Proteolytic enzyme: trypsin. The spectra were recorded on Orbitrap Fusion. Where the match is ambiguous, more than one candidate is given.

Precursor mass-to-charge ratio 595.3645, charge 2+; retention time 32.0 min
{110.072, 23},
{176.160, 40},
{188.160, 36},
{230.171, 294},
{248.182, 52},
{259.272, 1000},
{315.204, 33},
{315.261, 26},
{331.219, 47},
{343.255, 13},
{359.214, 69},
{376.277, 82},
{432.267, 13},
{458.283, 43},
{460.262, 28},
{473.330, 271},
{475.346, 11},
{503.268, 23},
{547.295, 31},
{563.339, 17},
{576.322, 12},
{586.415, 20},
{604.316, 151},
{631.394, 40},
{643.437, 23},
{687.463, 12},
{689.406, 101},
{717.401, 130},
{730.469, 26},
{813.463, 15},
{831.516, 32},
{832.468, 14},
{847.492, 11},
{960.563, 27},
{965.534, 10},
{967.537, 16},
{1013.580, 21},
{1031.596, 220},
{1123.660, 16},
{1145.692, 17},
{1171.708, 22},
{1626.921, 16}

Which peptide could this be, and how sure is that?
[TMT6plex]-ETSGLPK[TMT6plex] (99%)

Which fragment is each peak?
y1 376.28
y2 473.33
y3 586.42
y4 643.44
y5 730.47
y6 831.52
b1 359.21
b2 460.26
b3 547.30
b4 604.32
b5 717.40
a1 331.22
a2 432.27
a4 576.32
a5 689.41
cleaved tag 230.17